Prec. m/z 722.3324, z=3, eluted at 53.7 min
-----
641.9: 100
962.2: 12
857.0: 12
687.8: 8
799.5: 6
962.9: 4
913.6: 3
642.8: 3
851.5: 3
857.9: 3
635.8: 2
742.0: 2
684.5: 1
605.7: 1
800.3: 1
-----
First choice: ELPLDDDSDFVAMEQERR
Probability: 90%
Other candidates: nothing close
Modified residues: none
Monoisotopic mass: 2163.9743 Da
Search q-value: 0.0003
Order taken from the database: E1-L2, D7-R18
Fragment matches: 641.9 [y16 3+]; 742.0 [y12 2+]; 799.5 [y13 2+]; 857.0 [y14 2+]; 913.6 [y15 2+]; 962.2 [y16 2+]

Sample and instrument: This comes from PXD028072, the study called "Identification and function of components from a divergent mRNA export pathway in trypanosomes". The analysed material came from Trypanosoma cruzi Dm28c. The sample: strain: Dm28c; genotype: wild type. The protease used was trypsin. Data acquired on LTQ Orbitrap XL ETD. Expect fragment mass errors of up to 0.5 m/z.